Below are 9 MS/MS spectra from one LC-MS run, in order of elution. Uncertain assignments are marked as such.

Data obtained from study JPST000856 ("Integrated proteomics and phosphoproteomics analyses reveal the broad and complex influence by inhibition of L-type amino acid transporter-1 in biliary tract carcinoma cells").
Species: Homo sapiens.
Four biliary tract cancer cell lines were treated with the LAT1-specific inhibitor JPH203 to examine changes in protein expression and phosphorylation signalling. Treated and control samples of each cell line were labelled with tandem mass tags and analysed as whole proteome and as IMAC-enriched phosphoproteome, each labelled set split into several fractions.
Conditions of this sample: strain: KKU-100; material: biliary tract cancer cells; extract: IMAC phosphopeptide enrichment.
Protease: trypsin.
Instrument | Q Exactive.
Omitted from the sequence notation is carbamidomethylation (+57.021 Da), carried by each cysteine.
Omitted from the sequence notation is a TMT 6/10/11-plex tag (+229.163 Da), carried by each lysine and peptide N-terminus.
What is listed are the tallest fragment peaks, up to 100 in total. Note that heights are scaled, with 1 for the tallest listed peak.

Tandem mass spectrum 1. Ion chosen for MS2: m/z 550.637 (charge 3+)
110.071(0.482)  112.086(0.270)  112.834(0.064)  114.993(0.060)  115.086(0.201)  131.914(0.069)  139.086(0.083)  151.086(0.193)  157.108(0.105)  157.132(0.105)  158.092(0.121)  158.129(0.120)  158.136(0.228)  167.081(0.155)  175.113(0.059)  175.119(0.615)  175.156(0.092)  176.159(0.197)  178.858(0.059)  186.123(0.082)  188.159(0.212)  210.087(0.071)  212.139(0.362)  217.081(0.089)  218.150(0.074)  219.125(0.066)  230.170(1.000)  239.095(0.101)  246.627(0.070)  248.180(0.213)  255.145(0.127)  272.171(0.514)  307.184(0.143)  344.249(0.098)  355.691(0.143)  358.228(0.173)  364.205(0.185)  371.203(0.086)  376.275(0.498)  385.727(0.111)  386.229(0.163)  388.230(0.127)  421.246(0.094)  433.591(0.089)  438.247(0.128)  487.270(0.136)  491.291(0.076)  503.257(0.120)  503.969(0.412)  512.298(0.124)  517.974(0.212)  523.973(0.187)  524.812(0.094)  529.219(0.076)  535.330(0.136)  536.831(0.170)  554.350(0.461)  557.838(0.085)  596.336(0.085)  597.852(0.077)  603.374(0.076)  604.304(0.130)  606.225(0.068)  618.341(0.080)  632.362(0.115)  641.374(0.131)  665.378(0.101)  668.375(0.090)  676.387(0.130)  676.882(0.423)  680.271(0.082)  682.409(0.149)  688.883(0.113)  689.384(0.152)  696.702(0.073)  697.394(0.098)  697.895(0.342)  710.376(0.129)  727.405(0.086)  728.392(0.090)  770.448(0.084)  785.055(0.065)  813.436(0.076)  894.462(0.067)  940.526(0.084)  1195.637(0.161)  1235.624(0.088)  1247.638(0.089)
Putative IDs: no reliable match
Precursor neutral mass: 1648.889 Da

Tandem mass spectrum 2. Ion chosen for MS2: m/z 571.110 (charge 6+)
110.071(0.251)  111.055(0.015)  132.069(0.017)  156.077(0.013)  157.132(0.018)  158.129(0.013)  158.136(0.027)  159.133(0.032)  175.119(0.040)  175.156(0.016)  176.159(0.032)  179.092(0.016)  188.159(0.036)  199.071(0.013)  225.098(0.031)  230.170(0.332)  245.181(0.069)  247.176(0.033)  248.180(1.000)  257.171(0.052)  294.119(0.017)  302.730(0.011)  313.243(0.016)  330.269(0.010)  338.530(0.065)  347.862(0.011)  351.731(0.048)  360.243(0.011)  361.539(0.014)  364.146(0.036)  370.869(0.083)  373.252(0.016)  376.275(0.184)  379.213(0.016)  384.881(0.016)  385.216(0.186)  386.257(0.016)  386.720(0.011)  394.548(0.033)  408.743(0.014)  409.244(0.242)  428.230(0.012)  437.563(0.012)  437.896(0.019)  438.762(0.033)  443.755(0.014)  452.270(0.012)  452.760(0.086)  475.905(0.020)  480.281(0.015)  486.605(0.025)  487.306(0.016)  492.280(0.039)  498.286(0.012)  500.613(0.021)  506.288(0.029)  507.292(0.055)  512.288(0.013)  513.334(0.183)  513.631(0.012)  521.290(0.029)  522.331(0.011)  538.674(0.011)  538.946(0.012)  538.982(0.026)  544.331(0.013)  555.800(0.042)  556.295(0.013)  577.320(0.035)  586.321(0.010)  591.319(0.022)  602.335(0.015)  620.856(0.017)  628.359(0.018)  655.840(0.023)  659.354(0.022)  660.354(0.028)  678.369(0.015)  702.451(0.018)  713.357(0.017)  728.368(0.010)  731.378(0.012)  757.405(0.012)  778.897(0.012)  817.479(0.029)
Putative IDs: not identified
Precursor neutral mass: 3420.616 Da

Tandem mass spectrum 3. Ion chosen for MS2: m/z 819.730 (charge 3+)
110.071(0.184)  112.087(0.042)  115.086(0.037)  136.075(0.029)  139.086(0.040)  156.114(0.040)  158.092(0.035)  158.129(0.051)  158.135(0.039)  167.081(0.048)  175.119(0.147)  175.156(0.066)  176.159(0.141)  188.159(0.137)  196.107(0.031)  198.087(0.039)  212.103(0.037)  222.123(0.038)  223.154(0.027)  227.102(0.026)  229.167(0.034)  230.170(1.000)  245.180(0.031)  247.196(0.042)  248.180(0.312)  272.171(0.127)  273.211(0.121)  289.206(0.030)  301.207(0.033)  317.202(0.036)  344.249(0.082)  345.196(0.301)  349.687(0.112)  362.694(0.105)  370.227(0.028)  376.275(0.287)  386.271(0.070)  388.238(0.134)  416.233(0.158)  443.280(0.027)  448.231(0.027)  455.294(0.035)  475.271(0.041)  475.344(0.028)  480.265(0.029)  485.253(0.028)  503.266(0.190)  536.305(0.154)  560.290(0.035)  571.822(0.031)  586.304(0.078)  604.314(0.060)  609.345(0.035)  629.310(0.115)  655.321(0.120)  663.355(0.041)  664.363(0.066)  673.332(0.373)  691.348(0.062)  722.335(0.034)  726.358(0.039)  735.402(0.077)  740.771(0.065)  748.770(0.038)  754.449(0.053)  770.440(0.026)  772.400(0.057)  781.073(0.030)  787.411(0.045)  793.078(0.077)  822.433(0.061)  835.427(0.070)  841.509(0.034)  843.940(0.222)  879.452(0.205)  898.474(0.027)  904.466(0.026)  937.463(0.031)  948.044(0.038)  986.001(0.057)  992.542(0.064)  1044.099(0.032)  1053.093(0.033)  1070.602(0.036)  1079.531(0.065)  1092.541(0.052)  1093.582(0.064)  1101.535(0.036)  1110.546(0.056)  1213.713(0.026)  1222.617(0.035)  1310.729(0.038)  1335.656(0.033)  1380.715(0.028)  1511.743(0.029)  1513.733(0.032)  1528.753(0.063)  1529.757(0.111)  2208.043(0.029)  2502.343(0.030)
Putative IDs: unknown
Precursor neutral mass: 2456.168 Da

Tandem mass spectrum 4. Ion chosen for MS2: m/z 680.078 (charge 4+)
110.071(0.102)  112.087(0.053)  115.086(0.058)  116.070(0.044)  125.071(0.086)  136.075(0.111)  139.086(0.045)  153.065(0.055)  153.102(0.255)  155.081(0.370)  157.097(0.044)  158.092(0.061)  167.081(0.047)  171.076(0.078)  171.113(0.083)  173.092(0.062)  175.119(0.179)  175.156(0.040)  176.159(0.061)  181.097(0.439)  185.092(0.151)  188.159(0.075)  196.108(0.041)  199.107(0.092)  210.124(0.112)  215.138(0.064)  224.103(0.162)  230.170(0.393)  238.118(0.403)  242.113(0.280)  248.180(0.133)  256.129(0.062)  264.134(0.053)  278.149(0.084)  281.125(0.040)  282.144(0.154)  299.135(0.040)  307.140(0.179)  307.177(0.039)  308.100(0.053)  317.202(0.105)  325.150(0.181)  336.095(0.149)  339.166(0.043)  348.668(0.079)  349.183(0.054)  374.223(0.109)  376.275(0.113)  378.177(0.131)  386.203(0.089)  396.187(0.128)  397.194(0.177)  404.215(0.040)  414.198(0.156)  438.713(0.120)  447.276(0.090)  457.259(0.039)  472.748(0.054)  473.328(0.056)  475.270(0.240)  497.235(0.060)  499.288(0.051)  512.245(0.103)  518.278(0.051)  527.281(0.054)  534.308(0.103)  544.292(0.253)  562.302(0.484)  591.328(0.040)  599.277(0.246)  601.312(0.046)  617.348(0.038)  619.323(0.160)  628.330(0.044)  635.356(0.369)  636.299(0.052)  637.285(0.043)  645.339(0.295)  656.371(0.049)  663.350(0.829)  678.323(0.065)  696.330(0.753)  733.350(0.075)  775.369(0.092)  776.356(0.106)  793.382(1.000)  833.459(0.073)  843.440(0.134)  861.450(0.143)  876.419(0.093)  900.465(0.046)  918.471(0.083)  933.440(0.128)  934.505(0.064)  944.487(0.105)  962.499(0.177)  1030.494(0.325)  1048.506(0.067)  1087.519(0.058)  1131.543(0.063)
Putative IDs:
1. SGTSTPTTPGSTAITPGT[Phospho]PPSYSSR (confidence 98%)
Molecular formula: C109[13C]4H183N29[15N]O45P | Monoisotopic mass: 2716.2796 Da | Protein match: Microtubule-associated protein 2 (MAP2, P11137) | Precursor neutral mass: 2716.283 Da | Order not shown by the fragments: P6-T7, P9-T18
Matched peaks: y1+ = 175.119 | y3+ = 349.183 | y4+ = 512.245 | y5+ = 599.277 | y6+ = 696.330 | y6++ = 348.668 | y7+ = 793.382 | y7++ = 397.194 | b1+ = 317.202 | b2+ = 374.223 | b3+ = 475.270 | b4+ = 562.302 | b5+ = 663.350 | b7+ = 861.450 | b8+ = 962.499 | y1-NH3+ = 158.092 | y6-H2O+ = 678.323 | y7-H2O+ = 775.369 | y7-NH3+ = 776.356 | y8-H3PO4+ = 876.419 | y8-H3PO4++ = 438.713 | y9-H3PO4+ = 933.440 | y10-H3PO4+ = 1030.494 | y11-H3PO4+ = 1131.543 | b3-H2O+ = 457.259 | b4-H2O+ = 544.292 | b5-H2O+ = 645.339 | b7-H2O+ = 843.440 | b8-H2O+ = 944.487 | a3+ = 447.276 | a4+ = 534.308 | a5+ = 635.356 | a7+ = 833.459 | a8+ = 934.505 | int PG = 155.081 | int PS-CO = 157.097 | int PS-H2O = 167.081 | int TP-CO = 171.113 | int TA = 173.092 | int TP-H2O = 181.097 | int PS = 185.092 | int TP = 199.107 | int IT = 215.138 | int PGS-H2O = 224.103 | int TPG-H2O = 238.118 | int PGS = 242.113 | int TPG = 256.129 | int PPS-H2O = 264.134 | int PPS = 282.144 | int PGT[Phospho] = 336.095 | int PGSTA = 414.198 | int PGSTAI = 527.281 | R-NH3 immonium = 112.087 | Y immonium = 136.075 | cleaved tag = 230.170

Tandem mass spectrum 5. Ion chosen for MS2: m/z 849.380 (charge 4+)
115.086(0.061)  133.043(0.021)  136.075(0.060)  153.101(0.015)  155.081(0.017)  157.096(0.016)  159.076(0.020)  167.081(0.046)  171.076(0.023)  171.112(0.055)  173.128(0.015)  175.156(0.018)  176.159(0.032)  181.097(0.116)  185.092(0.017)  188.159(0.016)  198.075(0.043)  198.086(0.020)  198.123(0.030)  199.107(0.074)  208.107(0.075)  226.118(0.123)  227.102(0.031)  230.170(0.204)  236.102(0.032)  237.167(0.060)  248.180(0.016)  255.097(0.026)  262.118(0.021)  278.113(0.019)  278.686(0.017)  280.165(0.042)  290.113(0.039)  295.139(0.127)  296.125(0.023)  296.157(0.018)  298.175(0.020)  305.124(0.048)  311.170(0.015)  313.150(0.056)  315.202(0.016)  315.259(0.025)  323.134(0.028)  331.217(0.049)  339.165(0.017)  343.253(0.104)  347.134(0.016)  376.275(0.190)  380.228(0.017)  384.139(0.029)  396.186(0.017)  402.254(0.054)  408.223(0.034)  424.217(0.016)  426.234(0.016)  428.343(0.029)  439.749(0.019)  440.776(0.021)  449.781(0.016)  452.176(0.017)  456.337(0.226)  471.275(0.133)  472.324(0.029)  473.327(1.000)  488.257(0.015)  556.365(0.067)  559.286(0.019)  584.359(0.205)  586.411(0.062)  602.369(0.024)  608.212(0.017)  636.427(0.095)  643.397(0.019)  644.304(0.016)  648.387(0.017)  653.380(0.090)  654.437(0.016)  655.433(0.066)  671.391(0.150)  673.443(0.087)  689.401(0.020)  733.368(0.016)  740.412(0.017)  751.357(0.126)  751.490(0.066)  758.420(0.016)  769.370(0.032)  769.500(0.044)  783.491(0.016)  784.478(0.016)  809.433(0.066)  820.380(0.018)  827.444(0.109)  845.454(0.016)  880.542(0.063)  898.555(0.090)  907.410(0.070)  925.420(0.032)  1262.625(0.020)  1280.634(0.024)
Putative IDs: unidentified
Precursor neutral mass: 3393.491 Da

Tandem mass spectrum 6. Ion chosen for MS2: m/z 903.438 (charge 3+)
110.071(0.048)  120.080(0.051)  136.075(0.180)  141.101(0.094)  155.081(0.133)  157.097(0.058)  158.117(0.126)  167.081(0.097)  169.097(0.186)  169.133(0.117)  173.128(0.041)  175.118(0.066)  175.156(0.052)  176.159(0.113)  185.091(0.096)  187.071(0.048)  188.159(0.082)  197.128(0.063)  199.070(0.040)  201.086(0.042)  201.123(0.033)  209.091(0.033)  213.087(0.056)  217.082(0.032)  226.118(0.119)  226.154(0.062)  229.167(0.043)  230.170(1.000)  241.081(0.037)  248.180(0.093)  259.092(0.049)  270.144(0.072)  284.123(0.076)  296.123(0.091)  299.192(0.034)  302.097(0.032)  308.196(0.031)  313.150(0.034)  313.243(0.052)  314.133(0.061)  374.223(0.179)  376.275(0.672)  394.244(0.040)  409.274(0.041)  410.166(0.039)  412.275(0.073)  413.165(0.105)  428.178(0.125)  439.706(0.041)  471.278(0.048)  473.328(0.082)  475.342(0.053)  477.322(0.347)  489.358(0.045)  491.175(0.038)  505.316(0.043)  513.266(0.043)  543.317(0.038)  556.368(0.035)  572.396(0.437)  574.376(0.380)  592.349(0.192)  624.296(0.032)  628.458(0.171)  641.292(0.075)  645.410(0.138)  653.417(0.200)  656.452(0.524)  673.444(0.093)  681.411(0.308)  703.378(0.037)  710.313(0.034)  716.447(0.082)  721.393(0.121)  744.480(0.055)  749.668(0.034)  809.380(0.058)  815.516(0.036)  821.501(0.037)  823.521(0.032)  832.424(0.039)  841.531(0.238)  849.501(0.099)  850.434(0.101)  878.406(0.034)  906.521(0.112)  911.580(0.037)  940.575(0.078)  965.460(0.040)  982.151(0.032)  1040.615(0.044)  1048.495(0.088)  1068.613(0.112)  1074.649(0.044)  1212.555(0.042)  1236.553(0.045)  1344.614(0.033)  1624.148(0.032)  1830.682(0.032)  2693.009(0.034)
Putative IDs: unassigned
Precursor neutral mass: 2707.292 Da

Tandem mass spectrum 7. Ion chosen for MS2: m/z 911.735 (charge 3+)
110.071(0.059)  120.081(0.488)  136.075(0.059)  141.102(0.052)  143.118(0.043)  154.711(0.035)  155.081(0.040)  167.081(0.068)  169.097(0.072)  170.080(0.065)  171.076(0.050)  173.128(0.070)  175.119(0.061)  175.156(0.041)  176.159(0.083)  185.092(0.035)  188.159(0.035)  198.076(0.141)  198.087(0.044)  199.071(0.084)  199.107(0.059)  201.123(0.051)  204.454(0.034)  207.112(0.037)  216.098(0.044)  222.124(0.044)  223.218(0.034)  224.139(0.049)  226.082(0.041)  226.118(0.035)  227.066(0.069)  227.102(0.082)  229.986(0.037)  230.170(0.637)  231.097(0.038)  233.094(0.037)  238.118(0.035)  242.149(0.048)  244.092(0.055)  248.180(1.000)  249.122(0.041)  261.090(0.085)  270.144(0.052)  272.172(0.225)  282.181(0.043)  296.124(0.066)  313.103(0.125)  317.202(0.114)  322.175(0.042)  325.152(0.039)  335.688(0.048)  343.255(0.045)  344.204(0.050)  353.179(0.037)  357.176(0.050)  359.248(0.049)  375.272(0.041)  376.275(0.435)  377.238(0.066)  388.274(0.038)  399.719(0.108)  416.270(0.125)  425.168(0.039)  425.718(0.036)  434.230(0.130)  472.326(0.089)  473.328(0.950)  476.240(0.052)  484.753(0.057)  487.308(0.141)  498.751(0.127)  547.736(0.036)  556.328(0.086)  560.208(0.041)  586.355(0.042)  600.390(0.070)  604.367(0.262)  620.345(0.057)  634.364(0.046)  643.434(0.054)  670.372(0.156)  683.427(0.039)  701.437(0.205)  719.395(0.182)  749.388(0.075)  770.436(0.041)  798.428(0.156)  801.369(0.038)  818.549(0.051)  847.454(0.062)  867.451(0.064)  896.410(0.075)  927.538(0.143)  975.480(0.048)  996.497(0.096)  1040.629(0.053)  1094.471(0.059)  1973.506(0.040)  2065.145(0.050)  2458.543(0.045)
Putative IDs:
1. SVAS[Phospho]NQS[Phospho]EMEFSSLQDMPK (confidence 90%)
Molecular formula: C103[13C]8H181N25[15N]2O44P2S2 | Monoisotopic mass: 2732.1881 Da | Protein match: Cell cycle and apoptosis regulator protein 2 (CCAR2, Q8N163) | Precursor neutral mass: 2732.183 Da | Order not shown by the fragments: S4-Q6, S7-L14
Matched peaks: y1+ = 376.275 | y2+ = 473.328 | y3+ = 604.367 | y4+ = 719.395 | y5+ = 847.454 | b1+ = 317.202 | b2+ = 416.270 | b3+ = 487.308 | b6+ = 896.410 | y1-NH3+ = 359.248 | y3-H2O+ = 586.355 | b4-H3PO4+ = 556.328 | b5-H3PO4+ = 670.372 | b6-H3PO4+ = 798.428 | b8-H3PO4+ = 1094.471 | a2+ = 388.274 | int LQD = 357.176 | F immonium = 120.081 | cleaved tag = 230.170

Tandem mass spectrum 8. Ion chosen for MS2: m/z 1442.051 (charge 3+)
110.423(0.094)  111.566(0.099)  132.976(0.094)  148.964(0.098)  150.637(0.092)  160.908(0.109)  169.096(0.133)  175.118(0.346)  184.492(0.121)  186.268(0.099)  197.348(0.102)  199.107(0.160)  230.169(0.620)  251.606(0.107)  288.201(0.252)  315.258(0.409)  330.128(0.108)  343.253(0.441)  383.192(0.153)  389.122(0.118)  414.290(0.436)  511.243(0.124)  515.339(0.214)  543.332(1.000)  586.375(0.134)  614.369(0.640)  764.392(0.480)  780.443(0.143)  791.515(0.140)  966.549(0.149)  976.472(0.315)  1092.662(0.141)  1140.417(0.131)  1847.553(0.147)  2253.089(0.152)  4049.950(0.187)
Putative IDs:
1. LAEAPSPAPTPSPTPVEDLGPQTSTSPGRLS[Phospho]PDFAEELR (confidence 20%)
2. LAEAPSPAPT[Phospho]PSPTPVEDLGPQTSTSPGRLSPDFAEELR (confidence 10%)
3. LAEAPSPAPTPS[Phospho]PTPVEDLGPQTSTSPGRLSPDFAEELR (confidence 10%)
4. LAEAPSPAPTPSPTPVEDLGPQTSTS[Phospho]PGRLSPDFAEELR (confidence 10%)
5. another sequence or form (confidence 50%)
The fragments leave the site open.
Precursor neutral mass: 4323.131 Da
Matched peaks, assuming the first: y1+ = 175.118 | y2+ = 288.201 | y6+ = 764.392 | y8+ = 976.472 | b1+ = 343.253 | b2+ = 414.290 | b3+ = 543.332 | b4+ = 614.369 | b8+ = 966.549 | b6-H2O+ = 780.443 | a1+ = 315.258 | a3+ = 515.339 | a4+ = 586.375 | int AP = 169.096 | int PT = 199.107 | int AEE = 330.128 | int PTPS = 383.192 | cleaved tag = 230.169

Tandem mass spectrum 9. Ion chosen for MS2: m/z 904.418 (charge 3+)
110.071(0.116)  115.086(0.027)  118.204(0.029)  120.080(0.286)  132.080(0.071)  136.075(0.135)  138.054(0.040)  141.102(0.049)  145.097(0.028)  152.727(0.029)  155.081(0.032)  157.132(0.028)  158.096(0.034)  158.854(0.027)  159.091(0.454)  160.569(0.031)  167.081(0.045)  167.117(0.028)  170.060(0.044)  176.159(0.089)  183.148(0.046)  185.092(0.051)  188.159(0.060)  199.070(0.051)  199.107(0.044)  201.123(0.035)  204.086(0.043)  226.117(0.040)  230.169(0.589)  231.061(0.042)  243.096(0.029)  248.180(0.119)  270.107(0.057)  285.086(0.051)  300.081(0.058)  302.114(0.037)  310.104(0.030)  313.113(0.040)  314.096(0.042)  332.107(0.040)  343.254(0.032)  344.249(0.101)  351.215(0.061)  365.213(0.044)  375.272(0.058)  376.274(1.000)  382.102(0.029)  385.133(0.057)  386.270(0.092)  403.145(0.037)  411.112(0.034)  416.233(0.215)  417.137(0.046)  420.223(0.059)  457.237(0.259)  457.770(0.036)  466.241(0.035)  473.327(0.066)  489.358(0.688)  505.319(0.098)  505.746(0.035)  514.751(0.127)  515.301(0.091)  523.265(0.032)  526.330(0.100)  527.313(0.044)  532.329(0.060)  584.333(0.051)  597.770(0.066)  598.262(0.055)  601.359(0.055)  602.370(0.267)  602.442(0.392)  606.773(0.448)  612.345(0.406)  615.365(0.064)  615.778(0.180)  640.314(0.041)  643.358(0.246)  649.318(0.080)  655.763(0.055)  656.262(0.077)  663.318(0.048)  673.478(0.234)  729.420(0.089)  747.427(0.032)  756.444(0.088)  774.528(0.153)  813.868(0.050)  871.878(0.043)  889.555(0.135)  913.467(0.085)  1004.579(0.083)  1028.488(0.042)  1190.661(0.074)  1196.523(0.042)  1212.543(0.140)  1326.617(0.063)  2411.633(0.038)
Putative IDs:
1. RGTGQS[Phospho]DDS[Phospho]DIWDDTALIK (confidence 99%)
Molecular formula: C103[13C]8H179N27[15N]2O45P2 | Monoisotopic mass: 2710.2294 Da | Protein match: Survival motor neuron protein (SMN1, Q16637) | Precursor neutral mass: 2710.232 Da | Order not shown by the fragments: G2-G4, S6-I11
Matched peaks: y1+ = 376.274 | y2+ = 489.358 | y3+ = 602.442 | y4+ = 673.478 | y5+ = 774.528 | y6+ = 889.555 | y7+ = 1004.579 | y8+ = 1190.661 | b1+ = 386.270 | b4+ = 601.359 | b5+ = 729.420 | b5++ = 365.213 | b3-H2O+ = 526.330 | b3-NH3+ = 527.313 | b4-NH3+ = 584.333 | b7-H3PO4+ = 913.467 | b7-H3PO4++ = 457.237 | b8-H3PO4+ = 1028.488 | b8-H3PO4++ = 514.751 | b10-H3PO4++ = 655.763 | int DD = 231.061 | int WD = 302.114 | int DDT-H2O = 314.096 | int DDT = 332.107 | int DDTA = 403.145 | int WDD = 417.137 | W immonium = 159.091 | cleaved tag = 230.169 | b10-H3PO4++ iso1 = 656.262